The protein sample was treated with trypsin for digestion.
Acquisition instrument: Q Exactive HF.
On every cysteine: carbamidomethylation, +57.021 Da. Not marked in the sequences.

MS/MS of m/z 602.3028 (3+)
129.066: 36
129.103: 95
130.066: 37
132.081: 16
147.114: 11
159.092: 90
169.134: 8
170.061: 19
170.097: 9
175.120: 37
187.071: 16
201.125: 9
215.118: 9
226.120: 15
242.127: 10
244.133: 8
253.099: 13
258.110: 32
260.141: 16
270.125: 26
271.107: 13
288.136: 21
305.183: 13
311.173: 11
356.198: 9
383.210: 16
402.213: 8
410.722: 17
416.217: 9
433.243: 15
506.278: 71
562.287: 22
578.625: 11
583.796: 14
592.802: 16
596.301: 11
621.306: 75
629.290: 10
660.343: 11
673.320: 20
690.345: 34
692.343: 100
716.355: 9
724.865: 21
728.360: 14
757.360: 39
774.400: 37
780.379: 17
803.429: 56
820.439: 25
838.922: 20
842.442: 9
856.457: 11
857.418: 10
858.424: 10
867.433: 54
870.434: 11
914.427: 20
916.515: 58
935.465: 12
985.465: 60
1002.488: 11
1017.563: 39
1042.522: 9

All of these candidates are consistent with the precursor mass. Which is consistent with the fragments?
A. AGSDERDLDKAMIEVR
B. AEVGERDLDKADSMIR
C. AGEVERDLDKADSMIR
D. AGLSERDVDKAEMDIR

C fits best. Counting the matched b and y ions gives 4 for A, 14 for B, 17 for C and 4 for D.

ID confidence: 99%
Fragment annotation: [(175.120, "y1 +R"), (506.278, "y4 +SMI"), (621.306, "y5 +D"), (692.343, "y6 +A"), (820.439, "y7 +K"), (410.722, "y7²⁺"), (935.465, "y8 +D"), (660.343, "y11²⁺ +RDL"), (724.865, "y12²⁺ +E"), (774.400, "y13²⁺ +V"), (838.922, "y14²⁺ +E"), (867.433, "y15²⁺ +G"), (578.625, "y15³⁺"), (129.066, "b2 +AG"), (258.110, "b3 +E"), (870.434, "b8"), (985.465, "b9 +D"), (592.802, "b11²⁺ +KA"), (716.355, "y12-NH3²⁺"), (858.424, "y15-H2O²⁺"), (583.796, "b11-H2O²⁺"), (842.442, "a8"), (596.301, "parent-H2O³⁺"), (187.071, "GE internal")]